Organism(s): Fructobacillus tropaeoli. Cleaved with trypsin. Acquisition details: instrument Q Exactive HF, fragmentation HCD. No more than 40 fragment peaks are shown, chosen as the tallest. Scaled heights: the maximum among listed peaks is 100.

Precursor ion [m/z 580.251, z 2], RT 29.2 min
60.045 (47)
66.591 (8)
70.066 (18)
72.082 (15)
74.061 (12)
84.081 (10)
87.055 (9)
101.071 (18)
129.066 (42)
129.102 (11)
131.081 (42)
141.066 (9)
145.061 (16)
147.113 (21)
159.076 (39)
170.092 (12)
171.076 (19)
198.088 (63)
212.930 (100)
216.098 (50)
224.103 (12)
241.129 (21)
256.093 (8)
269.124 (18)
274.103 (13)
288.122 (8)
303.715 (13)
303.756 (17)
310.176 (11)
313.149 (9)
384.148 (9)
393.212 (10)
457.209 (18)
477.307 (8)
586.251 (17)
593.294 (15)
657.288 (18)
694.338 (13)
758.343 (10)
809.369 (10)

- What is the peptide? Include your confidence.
  AGSADTAEM[Oxidation]YK, very high

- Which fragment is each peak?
  60.045,imm S
74.061,imm T
84.081,imm K-NH3
101.071,a2
129.066,b2
129.102,y1-H2O
147.113,y1
198.088,b3-H2O
216.098,b3
256.093,internal SAD-H2O
269.124,b4-H2O
274.103,internal SAD
310.176,y2
384.148,b5-H2O
393.212,y3-CH4SO
457.209,y3
586.251,y4
593.294,y5-CH4SO
657.288,y5
694.338,y6-CH4SO
758.343,y6
809.369,y7-CH4SO

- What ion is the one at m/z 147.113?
  The ion y1 gives the peak at m/z 147.113; it corresponds to the last residue (K), charge 1+.

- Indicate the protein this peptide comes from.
  Small ribosomal subunit protein bS20 (rpsT, A0A3F3H206), residues 41 to 51.

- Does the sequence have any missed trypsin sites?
  No missed sites.

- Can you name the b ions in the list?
  b2 and b3.